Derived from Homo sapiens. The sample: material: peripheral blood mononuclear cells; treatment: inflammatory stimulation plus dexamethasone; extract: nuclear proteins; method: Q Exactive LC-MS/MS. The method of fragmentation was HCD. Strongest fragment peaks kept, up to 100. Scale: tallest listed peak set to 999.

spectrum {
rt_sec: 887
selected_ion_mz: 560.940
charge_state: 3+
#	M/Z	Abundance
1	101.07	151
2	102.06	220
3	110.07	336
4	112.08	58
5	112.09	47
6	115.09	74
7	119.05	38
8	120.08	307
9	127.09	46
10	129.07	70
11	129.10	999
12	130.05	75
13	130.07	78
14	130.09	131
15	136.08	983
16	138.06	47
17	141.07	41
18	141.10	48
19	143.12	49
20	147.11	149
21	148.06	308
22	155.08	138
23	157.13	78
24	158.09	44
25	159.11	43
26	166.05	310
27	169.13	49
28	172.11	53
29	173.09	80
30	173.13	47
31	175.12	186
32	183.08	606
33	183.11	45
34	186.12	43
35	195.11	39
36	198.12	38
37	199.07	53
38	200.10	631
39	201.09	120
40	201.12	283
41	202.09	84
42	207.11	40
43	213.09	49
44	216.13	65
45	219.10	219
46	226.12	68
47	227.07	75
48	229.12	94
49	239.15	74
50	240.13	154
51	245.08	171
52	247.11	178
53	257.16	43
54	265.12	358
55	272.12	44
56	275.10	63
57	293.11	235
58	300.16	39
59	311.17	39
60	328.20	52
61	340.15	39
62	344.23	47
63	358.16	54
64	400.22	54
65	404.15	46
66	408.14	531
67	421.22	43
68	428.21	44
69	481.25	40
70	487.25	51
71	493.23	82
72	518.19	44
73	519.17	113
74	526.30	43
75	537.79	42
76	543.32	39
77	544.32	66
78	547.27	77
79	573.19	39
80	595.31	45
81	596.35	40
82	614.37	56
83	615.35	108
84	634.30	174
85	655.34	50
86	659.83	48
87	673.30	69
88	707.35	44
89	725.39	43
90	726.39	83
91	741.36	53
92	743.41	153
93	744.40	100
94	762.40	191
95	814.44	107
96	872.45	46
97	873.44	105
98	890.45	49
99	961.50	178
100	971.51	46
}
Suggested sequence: AQYEDIAQKSKAEAE
P(correct): 99%
PTMs: none
Molecular formula: C71H113N19O28
Theoretical neutral mass: 1679.8002 Da
Matched intensity: 42%
Protein: Keratin, type II cytoskeletal 1 (KRT1, P04264)
Location: 356-370
Taxon: Homo sapiens
Measured neutral mass: 1679.798 Da
Order taken from the database: A1-Q2, K11-E13
Marked peaks: 136.08 = Imm-Y; 200.10 = b2; 183.08 = b2-NH3; 408.14 = internal YED; 148.06 = y1; 102.06 = Imm-E; 219.10 = y2; 762.40 = y7; 961.50 = y9; 634.30 = y6; 101.07 = Imm-Q; 201.09 = y2-H2O; 873.44 = y8-NH3; 547.27 = y5; 130.05 = y1-H2O; 358.16 = internal EDI; 400.22 = internal KAEA; 741.36 = y13²⁺; 172.11 = a2; 328.20 = internal AQK; 890.45 = y8; 659.83 = y12²⁺; 344.23 = internal KSK; 872.45 = y8-H2O; 595.31 = y11²⁺; 272.12 = internal AEA; 428.21 = internal DIAQ; 537.79 = y10²⁺; 481.25 = y9²⁺; 340.15 = internal EDI-H2O; 300.16 = internal DIA